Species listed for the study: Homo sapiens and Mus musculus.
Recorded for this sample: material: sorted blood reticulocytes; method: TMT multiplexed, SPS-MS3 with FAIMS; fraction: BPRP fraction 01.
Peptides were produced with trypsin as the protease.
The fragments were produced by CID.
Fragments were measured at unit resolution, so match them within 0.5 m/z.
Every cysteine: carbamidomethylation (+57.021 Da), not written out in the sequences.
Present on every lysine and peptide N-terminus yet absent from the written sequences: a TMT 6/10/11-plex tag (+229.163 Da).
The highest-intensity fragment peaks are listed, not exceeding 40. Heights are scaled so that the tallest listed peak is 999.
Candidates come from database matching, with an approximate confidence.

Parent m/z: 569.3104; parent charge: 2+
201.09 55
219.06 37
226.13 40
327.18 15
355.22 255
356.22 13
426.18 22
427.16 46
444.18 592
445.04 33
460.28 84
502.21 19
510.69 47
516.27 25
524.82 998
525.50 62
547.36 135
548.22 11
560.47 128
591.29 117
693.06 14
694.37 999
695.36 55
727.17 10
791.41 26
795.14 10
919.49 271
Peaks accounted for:
- y2, 219.06
- y4, 444.18
- y5, 591.29
- b3, 547.36
- b4, 694.37
- b5, 791.41
- b6, 919.49
- y2-H2O, 201.09
- y4-H2O, 426.18
- y4-NH3, 427.16
- precursor-H2O²⁺, 560.47
- y4+i, 445.04
- b3+i, 548.22
- b4+i, 695.36
Best hit: LGFFPQEA
Estimated confidence: near certain
Next best: none found
PTMs: only the fixed ones
Formula: C52[13C]4H81N10[15N]O14
Calculated monoisotopic mass: 1136.6069 Da
Matched intensity: 61%
Cleavages seen: 4 of 7
Stretches of unproven order: L1-F3, E7-A8